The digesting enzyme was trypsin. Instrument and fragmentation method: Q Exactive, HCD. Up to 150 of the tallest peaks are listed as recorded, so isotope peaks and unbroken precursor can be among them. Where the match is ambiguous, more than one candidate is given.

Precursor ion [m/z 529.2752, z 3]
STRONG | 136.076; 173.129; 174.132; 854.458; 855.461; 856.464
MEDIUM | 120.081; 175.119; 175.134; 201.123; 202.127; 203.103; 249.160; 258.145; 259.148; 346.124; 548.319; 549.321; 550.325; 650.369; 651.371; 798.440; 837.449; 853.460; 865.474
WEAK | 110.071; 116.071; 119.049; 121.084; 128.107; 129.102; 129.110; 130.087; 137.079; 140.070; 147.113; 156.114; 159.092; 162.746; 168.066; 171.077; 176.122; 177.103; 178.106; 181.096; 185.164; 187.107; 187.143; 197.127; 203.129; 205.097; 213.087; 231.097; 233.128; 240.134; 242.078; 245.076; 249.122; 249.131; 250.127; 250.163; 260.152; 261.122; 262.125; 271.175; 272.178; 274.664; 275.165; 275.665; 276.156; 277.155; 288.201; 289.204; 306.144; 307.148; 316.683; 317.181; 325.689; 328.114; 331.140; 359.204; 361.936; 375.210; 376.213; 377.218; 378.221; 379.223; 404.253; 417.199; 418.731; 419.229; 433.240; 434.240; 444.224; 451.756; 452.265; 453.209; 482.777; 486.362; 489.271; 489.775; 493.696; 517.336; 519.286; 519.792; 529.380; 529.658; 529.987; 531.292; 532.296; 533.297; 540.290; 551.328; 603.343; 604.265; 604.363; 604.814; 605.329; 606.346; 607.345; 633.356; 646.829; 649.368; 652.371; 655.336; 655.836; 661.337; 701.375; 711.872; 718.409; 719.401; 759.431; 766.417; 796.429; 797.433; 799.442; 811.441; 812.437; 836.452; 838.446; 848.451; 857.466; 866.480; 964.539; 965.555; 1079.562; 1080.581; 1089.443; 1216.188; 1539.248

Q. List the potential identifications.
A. YLTEDVFNSLKEK (0.99)

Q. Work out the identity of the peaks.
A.
136.076: immonium Y
249.160: a2+
120.081: immonium F
258.145: y2-H2O+
346.124: int. TED
865.474: y7+
655.336: y11++
718.409: y6+
129.102: y1-H2O+
121.084: immonium F isotope
1079.562: y9+
277.155: b2+
655.836: y11++ isotope
531.292: y9-H2O++
604.363: y5+
964.539: y8+
137.079: immonium Y isotope
866.480: y7+ isotope
250.163: a2+ isotope
147.113: y1+
404.253: y3+
604.814: y10++
130.087: y1-NH3+
482.777: y8++
517.336: y4+
276.156: y2+
433.240: y7++
540.290: y9++
604.265: b5-H2O+
701.375: y6-NH3+
646.829: b11-H2O++
711.872: y12++
848.451: y7-NH3+
328.114: int. TED-H2O

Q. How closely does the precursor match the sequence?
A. The mass error is +0.1 ppm, as the calculated m/z is 529.2751.

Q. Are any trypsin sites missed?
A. 1, C-terminal to K11.

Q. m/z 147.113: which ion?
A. m/z 147.113 is y1+: the last residue (K), charge 1+.